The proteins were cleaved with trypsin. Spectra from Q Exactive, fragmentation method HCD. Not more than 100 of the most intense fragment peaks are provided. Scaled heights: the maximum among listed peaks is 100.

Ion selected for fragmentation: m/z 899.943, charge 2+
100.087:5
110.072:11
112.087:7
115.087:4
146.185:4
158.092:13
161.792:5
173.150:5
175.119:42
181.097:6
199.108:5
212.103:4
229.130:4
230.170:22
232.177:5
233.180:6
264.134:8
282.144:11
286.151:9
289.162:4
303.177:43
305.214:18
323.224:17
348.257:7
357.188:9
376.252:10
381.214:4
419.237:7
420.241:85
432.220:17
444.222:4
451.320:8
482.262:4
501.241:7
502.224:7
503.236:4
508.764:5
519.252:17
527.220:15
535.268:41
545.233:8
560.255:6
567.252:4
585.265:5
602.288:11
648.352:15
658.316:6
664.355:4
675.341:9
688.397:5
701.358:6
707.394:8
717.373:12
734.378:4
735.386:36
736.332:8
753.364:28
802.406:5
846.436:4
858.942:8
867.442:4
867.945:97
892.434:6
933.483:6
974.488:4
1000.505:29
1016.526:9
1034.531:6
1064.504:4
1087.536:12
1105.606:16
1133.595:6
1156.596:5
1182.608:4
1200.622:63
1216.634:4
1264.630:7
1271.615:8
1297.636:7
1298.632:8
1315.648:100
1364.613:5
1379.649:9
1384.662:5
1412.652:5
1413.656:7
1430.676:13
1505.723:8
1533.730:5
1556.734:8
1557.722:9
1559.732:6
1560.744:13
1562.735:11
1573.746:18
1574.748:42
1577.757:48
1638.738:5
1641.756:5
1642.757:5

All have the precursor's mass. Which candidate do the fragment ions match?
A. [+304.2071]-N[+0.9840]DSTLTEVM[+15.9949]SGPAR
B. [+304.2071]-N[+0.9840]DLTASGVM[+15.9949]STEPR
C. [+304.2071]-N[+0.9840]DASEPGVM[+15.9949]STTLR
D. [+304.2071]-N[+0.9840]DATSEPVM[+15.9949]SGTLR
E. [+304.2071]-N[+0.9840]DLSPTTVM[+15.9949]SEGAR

E, that is, [+304.2071]-N[+0.9840]DLSPTTVM[+15.9949]SEGAR. How many b and y ions match? 5 for A, 9 for B, 5 for C, 5 for D and 14 for E.

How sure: confident
Annotated peaks: y13-CH4SO at 1315.648, prec-CH4SO²⁺ at 867.945, b1 at 420.241, y12-CH4SO at 1200.622, y3 at 303.177, y1 at 175.119, b2 at 535.268, b4 at 735.386, y10-CH4SO at 1000.505, cleaved tag at 305.214, y5 at 519.252, y4 at 432.220, a8 at 1105.606, b3 at 648.352, y1-NH3 at 158.092, y11-CH4SO at 1087.536, b4-H2O at 717.373, y6-CH4SO at 602.288, y13 at 1379.649, b7-H2O at 1016.526, y3-NH3 at 286.151, a4 at 707.394, y5-NH3 at 502.224, y12 at 1264.630, y5-H2O at 501.241, imm(R-NH3) at 112.087, b7 at 1034.531, b6 at 933.483, y7-CH4SO at 701.358, b8 at 1133.595, y8-CH4SO at 802.406, y2-NH3 at 229.130, b9-CH4SO at 1216.634, y10 at 1064.504